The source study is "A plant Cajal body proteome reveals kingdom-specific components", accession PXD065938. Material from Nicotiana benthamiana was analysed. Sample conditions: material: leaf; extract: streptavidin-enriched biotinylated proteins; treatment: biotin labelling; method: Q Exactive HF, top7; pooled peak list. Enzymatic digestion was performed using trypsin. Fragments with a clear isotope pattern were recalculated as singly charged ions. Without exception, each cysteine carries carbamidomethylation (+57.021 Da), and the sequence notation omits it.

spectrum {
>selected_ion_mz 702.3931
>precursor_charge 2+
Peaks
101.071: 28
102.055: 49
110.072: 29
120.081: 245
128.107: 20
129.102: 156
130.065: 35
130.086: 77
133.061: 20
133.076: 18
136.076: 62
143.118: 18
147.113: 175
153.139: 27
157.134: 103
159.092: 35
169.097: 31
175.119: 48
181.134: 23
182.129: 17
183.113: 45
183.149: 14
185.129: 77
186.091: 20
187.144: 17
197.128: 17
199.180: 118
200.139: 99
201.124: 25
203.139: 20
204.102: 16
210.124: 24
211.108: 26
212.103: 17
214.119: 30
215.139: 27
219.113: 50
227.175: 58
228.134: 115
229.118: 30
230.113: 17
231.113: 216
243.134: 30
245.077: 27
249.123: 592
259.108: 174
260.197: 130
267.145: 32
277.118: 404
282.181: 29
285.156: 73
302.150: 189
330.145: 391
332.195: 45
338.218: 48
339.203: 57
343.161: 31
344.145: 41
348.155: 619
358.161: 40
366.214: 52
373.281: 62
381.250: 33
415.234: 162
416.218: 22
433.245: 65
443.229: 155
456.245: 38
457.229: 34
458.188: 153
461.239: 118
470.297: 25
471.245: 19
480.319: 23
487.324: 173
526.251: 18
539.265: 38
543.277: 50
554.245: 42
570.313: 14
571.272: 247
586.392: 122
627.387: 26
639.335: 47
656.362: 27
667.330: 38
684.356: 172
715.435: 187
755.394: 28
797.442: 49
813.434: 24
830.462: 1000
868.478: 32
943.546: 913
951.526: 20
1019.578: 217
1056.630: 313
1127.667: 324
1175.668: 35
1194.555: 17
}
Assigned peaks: 830.46 is y7, 943.55 is y8, 348.16 is b3, 249.12 is a2, 277.12 is b2, 330.15 is b3-H2O, 1127.67 is y10, 1056.63 is y9, 120.08 is F immonium, 715.44 is y6, 147.11 is y1, 259.11 is b2-H2O, 487.32 is y4, 129.10 is y1-H2O, 443.23 is b4-H2O, 458.19 is int DEVN, 260.20 is y2, 586.39 is y5, 461.24 is b4, 199.18 is int LI-CO, 228.13 is int NI, 157.13 is int AL-CO, 200.14 is int NI-CO, 185.13 is int AL, 130.09 is y1-NH3, 433.25 is a4, 373.28 is y3, 227.18 is int LI, 219.11 is int FA, 102.06 is a1, 332.20 is int FAL, 344.15 is int DEV, 358.16 is int IDE, 456.25 is int EVNI, 457.23 is int IDEV, 343.16 is int EVN, 229.12 is int ID, 214.12 is int VN, 245.08 is int DE, 201.12 is int ID-CO, 470.30 is y4-NH3, 813.43 is y7-NH3, 471.25 is int LIDE
Hits:
1) EFALIDEVNIIK: confident, 99%
PTMs: none; Formula: C65H106N14O20; Bond coverage: 10 of 11; Precursor neutral mass: 1402.772 Da